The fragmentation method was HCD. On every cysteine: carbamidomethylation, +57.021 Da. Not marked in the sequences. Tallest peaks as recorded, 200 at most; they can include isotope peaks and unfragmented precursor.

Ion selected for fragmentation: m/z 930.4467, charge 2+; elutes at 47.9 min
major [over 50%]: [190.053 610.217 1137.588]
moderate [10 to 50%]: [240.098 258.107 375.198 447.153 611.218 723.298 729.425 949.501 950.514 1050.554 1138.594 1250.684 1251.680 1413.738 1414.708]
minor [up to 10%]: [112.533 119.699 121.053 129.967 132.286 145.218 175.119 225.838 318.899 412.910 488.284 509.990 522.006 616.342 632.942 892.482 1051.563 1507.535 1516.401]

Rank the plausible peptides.
[+42.0106]-M[+15.9949]EQYLSTGYLQIAER
ID confidence: very strong

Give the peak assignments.
ion	m/z
y1 +R	175.119
y3 +AE	375.198
y4 +I	488.284
y5 +Q	616.342
y6 +L	729.425
y7 +Y	892.482
y8 +G	949.501
y9 +T	1050.554
y10 +S	1137.588
y11 +L	1250.684
y12 +Y	1413.738
b1 +[+42.0106]-M[+15.9949]	190.053
b3 +EQ	447.153
b4 +Y	610.217
b5 +L	723.298
int(EQ-18)	240.098
int(EQ)	258.107
b4 M+1	611.218
y9 M+1	1051.563
y10 M+1	1138.594
y11 M+1	1251.680

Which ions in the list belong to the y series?
y1, y3, y4, y5, y6, y7, y8, y9, y10, y11 and y12.

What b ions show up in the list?
b1, b3, b4 and b5.